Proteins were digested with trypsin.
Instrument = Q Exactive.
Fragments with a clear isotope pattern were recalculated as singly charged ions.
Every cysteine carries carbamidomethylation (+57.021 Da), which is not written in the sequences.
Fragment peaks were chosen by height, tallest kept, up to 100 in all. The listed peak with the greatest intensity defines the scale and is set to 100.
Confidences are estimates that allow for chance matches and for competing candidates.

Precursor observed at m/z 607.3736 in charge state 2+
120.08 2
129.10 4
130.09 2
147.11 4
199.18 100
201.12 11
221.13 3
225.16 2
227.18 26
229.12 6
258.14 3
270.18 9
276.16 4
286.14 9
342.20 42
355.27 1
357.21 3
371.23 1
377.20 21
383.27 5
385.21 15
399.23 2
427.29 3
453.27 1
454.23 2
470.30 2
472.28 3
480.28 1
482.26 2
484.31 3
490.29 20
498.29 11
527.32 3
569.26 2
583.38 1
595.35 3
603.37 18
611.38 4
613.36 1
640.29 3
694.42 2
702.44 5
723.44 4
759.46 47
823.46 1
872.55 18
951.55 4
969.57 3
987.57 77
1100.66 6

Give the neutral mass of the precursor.
A neutral mass of 1212.733 Da follows from (m/z − 1.00728) × 2.

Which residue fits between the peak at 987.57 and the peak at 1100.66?
A gap of 113.09 fits leucine or isoleucine (L/I), residue mass 113.08.

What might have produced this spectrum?
LIDIGVILTEK - 99%

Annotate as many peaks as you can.
- 129.10: y1-H2O
- 130.09: y1-NH3
- 147.11: y1
- 199.18: a2
- 201.12: int(ID-CO)
- 227.18: b2
- 229.12: int(ID)
- 258.14: y2-H2O
- 270.18: int(IGV)
- 276.16: y2
- 286.14: int(DIG)
- 342.20: b3
- 371.23: y7-H2O^2
- 377.20: y3
- 383.27: int(IGVI)
- 385.21: int(DIGV)
- 399.23: int(IDIG)
- 427.29: int(VILT)
- 472.28: y4-H2O
- 490.29: y4
- 583.38: a6
- 603.37: y5
- 611.38: b6
- 702.44: y6
- 759.46: y7
- 872.55: y8
- 969.57: y9-H2O
- 987.57: y9
- 1100.66: y10

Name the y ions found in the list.
y1, y2, y3, y4, y5, y6, y7, y8, y9 and y10.